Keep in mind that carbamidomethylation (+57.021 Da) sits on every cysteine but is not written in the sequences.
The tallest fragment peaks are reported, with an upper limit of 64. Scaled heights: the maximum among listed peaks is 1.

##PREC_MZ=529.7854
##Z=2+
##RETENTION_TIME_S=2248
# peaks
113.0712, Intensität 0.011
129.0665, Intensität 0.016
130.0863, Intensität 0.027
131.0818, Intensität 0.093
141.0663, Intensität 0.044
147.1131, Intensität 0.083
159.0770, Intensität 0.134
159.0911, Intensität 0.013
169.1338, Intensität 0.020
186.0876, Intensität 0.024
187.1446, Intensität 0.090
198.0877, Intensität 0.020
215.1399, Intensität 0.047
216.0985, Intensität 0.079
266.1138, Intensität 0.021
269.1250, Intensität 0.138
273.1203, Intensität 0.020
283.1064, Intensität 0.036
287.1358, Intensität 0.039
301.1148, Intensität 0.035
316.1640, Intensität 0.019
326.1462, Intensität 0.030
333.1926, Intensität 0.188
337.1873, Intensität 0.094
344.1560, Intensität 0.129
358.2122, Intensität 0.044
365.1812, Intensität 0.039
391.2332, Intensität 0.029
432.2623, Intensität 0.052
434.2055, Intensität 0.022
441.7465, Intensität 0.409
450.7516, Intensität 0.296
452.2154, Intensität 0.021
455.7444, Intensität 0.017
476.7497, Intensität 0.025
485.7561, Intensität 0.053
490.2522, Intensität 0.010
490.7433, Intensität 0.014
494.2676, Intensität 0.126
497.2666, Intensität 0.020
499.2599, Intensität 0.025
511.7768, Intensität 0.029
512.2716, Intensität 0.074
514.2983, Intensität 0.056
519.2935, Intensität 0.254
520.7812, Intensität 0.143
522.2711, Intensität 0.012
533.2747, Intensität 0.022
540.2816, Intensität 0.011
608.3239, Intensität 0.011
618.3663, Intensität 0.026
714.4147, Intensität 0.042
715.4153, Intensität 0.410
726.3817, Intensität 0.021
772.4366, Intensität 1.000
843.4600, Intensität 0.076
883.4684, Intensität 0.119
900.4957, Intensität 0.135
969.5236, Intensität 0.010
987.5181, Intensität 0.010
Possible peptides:
  ASQGPVSVWK (confidence 0.99)
Modifications: none
Chemical formula: C48H75N13O14
Precursor error: +0.6 ppm
Share of listed intensity explained: 82%
Cleavages seen: 9 of 9
From protein: Sodium- and chloride-dependent glycine transporter 2 (SLC6A5, Q9Y345)
Protein positions: 255-264
Assignments: 147.1131 -> y1, 333.1926 -> y2, 432.2623 -> y3, 519.2935 -> y4, 618.3663 -> y5, 715.4153 -> y6, 358.2122 -> y6^2, 772.4366 -> y7, 900.4957 -> y8, 450.7516 -> y8^2, 494.2676 -> y9^2, 159.0770 -> b2, 287.1358 -> b3, 344.1560 -> b4, 540.2816 -> b6, 726.3817 -> b8, 130.0863 -> y1-17, 316.1640 -> y2-17, 883.4684 -> y8-17, 441.7465 -> y8-18^2, 969.5236 -> y9-18, 485.7561 -> y9-17^2, 141.0663 -> b2-18, 269.1250 -> b3-18, 326.1462 -> b4-18, 522.2711 -> b6-18, 131.0818 -> a2, 520.7812 -> precursor-18^2, 186.0876 -> int(QG), 198.0877 -> int(SQ-18), 216.0985 -> int(SQ), 273.1203 -> int(SQG), 159.0911 -> imm W

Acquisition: Species of origin: Homo sapiens. These are HCD spectra.